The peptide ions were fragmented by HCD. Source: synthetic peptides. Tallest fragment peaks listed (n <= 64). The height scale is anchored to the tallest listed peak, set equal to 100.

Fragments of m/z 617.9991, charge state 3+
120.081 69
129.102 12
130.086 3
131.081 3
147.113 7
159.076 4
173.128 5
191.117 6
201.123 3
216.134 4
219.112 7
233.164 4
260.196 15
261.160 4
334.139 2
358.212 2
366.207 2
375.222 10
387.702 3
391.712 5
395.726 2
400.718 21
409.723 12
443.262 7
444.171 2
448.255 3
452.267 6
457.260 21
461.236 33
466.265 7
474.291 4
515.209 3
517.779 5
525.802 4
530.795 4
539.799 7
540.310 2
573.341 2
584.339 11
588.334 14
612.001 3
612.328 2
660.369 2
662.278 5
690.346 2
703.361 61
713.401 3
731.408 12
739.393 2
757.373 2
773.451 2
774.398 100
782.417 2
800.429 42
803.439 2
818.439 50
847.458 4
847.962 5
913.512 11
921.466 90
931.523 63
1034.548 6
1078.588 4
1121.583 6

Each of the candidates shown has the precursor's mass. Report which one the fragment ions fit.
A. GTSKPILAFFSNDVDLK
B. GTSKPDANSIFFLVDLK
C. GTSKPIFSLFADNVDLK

C.

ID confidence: 0.99
Identified fragments:
- imm. F, 120.081
- y1-H2O, 129.102
- y1-NH3, 130.086
- a2, 131.081
- y1, 147.113
- b2, 159.076
- internal-SL-CO, 173.128
- internal-FA-CO, 191.117
- internal-SL, 201.123
- internal-SK, 216.134
- internal-FA, 219.112
- internal-IF-CO, 233.164
- y2, 260.196
- internal-IF, 261.160
- internal-FAD, 334.139
- internal-PIF, 358.212
- b7^2+, 366.207
- y3, 375.222
- y7^2+, 387.702
- b8-H2O^2+, 400.718
- b8^2+, 409.723
- internal-DNVD, 444.171
- y8^2+, 461.236
- b9^2+, 466.265
- y4, 474.291
- y9^2+, 517.779
- b10-H2O^2+, 530.795
- b10^2+, 539.799
- b6, 584.339
- y5, 588.334
- prec-H2O^3+, 612.001
- prec-NH3^3+, 612.328
- y6, 703.361
- b7-H2O, 713.401
- b7, 731.408
- b14^2+, 739.393
- y7-NH3, 757.373
- y7, 774.398
- b8-H2O, 800.429
- b8, 818.439
- y15^2+, 847.458
- y15^2+ M+1, 847.962
- b9-H2O, 913.512
- y8, 921.466
- b9, 931.523
- y9, 1034.548
- b10, 1078.588
- y10, 1121.583